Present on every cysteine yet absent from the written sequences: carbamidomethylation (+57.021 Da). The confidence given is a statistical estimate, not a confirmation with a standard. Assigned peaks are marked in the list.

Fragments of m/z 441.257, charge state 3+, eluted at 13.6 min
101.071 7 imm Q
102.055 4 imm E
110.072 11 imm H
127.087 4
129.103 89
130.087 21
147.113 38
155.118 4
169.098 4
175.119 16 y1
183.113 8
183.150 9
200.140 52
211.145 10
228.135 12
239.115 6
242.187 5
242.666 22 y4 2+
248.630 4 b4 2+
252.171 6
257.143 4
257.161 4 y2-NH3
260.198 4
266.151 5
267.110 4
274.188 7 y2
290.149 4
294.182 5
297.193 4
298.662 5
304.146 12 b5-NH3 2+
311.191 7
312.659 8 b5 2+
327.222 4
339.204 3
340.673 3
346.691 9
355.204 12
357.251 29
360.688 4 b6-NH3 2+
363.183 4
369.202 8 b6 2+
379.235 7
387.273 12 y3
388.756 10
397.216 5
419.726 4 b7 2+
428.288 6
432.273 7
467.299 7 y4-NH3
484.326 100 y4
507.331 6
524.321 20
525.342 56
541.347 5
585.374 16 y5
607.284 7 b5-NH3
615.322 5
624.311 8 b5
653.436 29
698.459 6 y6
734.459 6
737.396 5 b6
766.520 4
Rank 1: KTHEQLTPLVR [99%]
Formula: C58H100N18O17
Calculated monoisotopic mass: 1320.7514 Da
Intensity explained: 33%
Bonds covered: 7 of 10
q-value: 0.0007
Measured neutral mass: 1320.749 Da
Specificity: one end was not made by the enzyme
Residues the ladder does not order: K1-E4

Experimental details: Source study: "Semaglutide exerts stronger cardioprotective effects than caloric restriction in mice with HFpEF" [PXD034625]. Sample origin: Mus musculus. Conditions of this sample: material: blood plasma. Proteolysis: trypsin. Peptide fragmentation: HCD.